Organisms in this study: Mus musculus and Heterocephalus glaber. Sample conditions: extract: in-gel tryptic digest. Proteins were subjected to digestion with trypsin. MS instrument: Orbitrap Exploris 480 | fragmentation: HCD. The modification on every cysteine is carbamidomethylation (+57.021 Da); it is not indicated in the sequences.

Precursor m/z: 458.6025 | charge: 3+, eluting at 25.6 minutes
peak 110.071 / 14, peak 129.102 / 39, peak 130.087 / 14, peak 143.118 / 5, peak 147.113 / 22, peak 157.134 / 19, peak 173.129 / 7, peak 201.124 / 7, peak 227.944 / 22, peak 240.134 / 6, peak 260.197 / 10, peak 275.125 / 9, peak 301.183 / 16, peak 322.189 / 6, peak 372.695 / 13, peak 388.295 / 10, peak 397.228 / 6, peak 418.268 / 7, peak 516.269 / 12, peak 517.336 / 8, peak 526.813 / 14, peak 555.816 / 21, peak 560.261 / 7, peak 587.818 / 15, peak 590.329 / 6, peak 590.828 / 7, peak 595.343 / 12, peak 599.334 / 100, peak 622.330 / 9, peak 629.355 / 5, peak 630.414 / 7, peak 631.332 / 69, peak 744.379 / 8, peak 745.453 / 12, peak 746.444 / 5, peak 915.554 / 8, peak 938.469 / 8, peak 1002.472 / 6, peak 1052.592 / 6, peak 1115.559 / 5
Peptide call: ALHHGIDLEKIK, 0.99
Formula: C62H104N18O17
Matched intensity: 42%
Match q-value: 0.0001
Residues whose order the peaks leave open: A1-L2
Matched peaks: 147.113 = y1; 260.197 = y2; 388.295 = y3; 517.336 = y4; 630.414 = y5; 745.453 = y6; 915.554 = y8; 1052.592 = y9; 526.813 = y9^2; 595.343 = y10^2; 397.228 = y10^3; 322.189 = b3; 516.269 = b5; 629.355 = b6; 744.379 = b7; 372.695 = b7^2; 129.102 = y1-H2O; 130.087 = y1-NH3; 157.134 = a2; 110.071 = imm H